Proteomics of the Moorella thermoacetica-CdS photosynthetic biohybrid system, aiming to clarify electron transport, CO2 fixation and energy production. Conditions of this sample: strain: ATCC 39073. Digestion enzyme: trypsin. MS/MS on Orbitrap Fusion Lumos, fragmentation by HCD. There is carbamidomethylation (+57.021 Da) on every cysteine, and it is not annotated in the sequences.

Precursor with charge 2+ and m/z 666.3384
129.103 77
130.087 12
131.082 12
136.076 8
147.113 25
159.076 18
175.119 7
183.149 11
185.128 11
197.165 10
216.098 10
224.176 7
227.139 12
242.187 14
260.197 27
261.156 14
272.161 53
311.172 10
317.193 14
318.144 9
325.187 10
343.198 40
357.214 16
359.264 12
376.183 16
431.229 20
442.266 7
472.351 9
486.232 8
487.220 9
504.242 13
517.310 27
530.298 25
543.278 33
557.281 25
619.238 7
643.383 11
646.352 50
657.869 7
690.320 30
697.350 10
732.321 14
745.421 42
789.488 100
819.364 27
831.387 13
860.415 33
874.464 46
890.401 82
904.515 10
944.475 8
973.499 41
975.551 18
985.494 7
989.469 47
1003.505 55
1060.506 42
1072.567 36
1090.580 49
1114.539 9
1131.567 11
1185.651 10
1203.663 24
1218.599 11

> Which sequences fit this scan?
* LSQEEVESIAAR (confidence 0.90)

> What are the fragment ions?
175.119	y_1
317.193	y_3
517.310	y_5
646.352	y_6
745.421	y_7
874.464	y_8
1003.505	y_9
1131.567	y_10
1218.599	y_11
985.494	y_9-H2O
1114.539	y_10-NH3
557.281	y_10-H2O²⁺
311.172	b_3-H2O
272.161	int. SIA
343.198	int. SIAA
Likely also present: KLDADPGYLVIK, charge 2, m/z 666.38; its peaks: y_1 147.113, b_2 242.187, y_2 260.197, b_3 357.214, y_3 359.264, y_4 472.351, b_5 543.278, b_7 697.350, y_7 789.488, b_8 860.415, y_8 904.515, b_9 973.499, y_9 975.551, b_10 1072.567, y_10 1090.580, b_11 1185.651, y_11 1203.663